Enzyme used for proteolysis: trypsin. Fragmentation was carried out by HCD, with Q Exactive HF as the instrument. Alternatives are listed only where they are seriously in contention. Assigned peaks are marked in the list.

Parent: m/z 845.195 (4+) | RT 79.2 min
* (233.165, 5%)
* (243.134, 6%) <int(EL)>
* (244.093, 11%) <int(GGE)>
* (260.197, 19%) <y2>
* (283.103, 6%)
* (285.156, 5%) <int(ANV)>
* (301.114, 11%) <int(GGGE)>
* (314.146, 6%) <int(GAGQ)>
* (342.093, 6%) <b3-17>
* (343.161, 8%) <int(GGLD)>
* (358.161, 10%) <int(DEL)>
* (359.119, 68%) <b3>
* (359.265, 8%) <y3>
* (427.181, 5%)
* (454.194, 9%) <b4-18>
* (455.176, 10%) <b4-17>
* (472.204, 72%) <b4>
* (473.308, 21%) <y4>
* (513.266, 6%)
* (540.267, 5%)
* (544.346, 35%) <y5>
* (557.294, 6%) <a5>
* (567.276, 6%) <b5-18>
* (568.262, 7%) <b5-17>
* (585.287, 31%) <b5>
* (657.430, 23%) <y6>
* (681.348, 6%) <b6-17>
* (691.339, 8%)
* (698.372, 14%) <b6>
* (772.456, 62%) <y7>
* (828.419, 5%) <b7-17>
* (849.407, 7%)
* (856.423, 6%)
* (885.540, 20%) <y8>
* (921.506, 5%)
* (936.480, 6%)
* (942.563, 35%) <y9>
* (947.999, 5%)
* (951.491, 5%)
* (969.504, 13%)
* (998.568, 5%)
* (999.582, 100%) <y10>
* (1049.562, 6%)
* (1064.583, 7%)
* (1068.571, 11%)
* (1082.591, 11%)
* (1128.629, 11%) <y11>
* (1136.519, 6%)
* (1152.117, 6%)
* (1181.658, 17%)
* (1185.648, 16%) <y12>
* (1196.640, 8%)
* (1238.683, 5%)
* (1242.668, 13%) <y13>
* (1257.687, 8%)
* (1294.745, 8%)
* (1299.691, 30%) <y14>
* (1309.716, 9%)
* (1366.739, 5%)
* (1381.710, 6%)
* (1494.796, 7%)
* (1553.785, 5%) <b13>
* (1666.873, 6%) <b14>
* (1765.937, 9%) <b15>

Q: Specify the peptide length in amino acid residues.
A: Its length is 33 residues.

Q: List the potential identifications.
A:
- NDELILFIDELHTIVGAGQGGGEGGLDIANVLK, 99%

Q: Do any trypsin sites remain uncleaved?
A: Missed sites: 0.